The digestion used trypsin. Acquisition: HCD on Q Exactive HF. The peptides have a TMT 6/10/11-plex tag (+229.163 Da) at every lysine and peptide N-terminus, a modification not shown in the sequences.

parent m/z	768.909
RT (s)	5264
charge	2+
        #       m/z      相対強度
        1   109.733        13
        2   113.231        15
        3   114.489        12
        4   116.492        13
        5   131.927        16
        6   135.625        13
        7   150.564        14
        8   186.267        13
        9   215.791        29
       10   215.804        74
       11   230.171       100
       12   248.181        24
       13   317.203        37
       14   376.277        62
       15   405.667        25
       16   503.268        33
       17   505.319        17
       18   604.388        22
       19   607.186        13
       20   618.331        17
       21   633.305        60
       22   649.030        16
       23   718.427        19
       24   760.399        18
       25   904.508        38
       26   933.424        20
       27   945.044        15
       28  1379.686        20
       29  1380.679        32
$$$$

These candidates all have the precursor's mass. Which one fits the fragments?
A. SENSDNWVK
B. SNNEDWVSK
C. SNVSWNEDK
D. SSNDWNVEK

D

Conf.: 99%
Identified fragments: 230.171 (cleaved tag), 317.203 (b1), 376.277 (y1), 505.319 (y2), 604.388 (y3), 633.305 (b4), 718.427 (y4), 760.399 (precursor-NH3^2+), 904.508 (y5), 933.424 (b6)